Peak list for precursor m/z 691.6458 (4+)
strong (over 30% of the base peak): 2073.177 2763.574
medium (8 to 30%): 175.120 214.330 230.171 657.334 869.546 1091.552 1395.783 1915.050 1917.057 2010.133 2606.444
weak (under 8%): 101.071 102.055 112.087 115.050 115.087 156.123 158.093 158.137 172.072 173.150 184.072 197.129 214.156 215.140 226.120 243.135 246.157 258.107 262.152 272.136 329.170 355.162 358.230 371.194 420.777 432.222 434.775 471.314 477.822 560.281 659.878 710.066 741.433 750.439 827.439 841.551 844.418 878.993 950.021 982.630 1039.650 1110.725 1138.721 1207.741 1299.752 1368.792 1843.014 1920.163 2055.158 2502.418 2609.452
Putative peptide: [+229.1629]-QLQGPEK[+229.1629]EPPK[+229.1629]PEQVESR 90%
Mods: a TMT 6/10/11-plex tag on the N-terminus, a TMT 6/10/11-plex tag on K7 and a TMT 6/10/11-plex tag on K11
Molecular formula: C113[13C]12H206N29[15N]3O37
Precursor mass error: +0.2 ppm
Matched intensity: 26%
Protein: Perilipin-3 (PLIN3, O60664)
Precursor neutral mass: 2762.554 Da
Residues whose order the peaks leave open: Q3-E8, P9-K11, P12-E16
Annotated peaks: 2763.574 [parent], 230.171 [tag ion], 1395.783 [y10], 175.120 [y1], 262.152 [y2], 2502.418 [b16], 1920.163 [b11], 101.071 [Q immonium], 102.055 [E immonium], 158.093 [y1-NH3], 112.087 [R-NH3 immonium], 358.230 [b1], 1368.792 [b8], 844.418 [y7], 471.314 [b2]

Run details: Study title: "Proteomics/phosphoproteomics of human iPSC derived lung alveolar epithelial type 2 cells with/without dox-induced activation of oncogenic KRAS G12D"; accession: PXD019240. Sample origin: Homo sapiens. The sample: strain: iPSC line with NKX2-1 GFP and SFTPC tdTomato reporters; material: iPSC-derived alveolar epithelial type 2 cells; genotype: doxycycline-inducible KRAS G12D in AAVS1; extract: whole proteome; tmt mix: doxycycline vs vehicle. Peptides were produced with trypsin as the protease. Instrument of acquisition: Q Exactive HF-X. The software merged each recognised isotope cluster into one peak at charge 1.